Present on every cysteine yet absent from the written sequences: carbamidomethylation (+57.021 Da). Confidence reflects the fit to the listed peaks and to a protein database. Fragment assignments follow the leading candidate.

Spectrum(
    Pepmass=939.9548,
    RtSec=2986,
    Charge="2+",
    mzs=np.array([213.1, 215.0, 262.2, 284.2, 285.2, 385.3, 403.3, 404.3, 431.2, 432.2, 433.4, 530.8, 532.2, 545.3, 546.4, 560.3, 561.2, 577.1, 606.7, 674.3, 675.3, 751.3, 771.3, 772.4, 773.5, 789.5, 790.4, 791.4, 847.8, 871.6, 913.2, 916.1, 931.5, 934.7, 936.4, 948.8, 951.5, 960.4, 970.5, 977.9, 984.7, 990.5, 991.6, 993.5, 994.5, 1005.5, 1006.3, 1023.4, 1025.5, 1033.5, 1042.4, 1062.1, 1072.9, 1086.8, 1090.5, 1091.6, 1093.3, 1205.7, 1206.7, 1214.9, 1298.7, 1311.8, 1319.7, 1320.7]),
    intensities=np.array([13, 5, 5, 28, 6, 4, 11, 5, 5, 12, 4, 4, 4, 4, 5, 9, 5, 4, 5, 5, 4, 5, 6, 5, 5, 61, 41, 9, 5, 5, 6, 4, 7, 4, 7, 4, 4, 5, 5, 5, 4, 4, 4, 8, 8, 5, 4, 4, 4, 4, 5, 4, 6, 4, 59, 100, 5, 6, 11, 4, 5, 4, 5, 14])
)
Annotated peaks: 262.2 is y2 | 432.2 is y4 | 545.3 is y5 | 789.5 is y7 | 936.4 is y8 | 993.5 is y9 | 1090.5 is y10 | 1205.7 is y11 | 1319.7 is y12 | 213.1 is b2 | 284.2 is b3 | 431.2 is b4 | 560.3 is b5 | 674.3 is b6 | 771.3 is b7-H2O | 403.3 is a4 | 532.2 is a5 | 433.4 is y4 13C | 790.4 is y7 13C
Putative IDs:
1. PDAFENDPGFPFLGISR (prob. 99%)
Modifications: none
Chemical formula: C87H123N21O26
Explained intensity: 47%
Cleavages seen: 12 of 16
From protein: Myosin-3 (myo-3, P12844)
Residues: 5-21
Observed mass: 1877.895 Da
Specificity: one end was not made by the enzyme

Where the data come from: The specimen is from Caenorhabditis elegans. Sample details: strain: N2; genotype: wild type; material: whole worms; time: young adult; extract: amyloid enrichment (water-recovered, NaCl-precipitated insoluble fraction). Peptides were produced with trypsin as the protease. Tandem mass spectra were obtained on Orbitrap Fusion Lumos by means of HCD fragmentation. The fragment scans are low resolution (about ±0.5 m/z).